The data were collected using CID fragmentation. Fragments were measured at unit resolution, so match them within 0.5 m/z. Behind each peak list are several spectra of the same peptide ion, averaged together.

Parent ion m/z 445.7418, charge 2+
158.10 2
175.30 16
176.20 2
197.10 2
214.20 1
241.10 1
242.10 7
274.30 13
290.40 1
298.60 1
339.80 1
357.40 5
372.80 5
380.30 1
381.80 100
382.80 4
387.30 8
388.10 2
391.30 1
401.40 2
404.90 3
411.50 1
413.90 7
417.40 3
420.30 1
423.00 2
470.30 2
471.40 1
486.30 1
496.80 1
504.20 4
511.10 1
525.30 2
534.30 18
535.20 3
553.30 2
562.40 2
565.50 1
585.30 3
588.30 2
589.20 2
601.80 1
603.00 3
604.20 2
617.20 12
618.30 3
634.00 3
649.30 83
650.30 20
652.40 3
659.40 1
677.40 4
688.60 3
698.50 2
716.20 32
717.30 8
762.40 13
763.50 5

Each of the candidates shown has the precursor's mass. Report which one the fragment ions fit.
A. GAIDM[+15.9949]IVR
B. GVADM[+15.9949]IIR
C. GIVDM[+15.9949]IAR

A, namely GAIDM[+15.9949]IVR. Matches among the b and y ions: 13 for A, 6 for B and 3 for C.

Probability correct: 99%
What each peak is: 175.30 (y1), 242.10 (b3), 274.30 (y2), 381.80 (y6^2), 387.30 (y3), 388.10 (y3+i), 417.40 (y7^2), 504.20 (b5), 534.30 (y4), 535.20 (y4+i), 617.20 (b6), 618.30 (b6+i), 649.30 (y5), 650.30 (y5+i), 716.20 (b7), 717.30 (b7+i), 762.40 (y6), 763.50 (y6+i)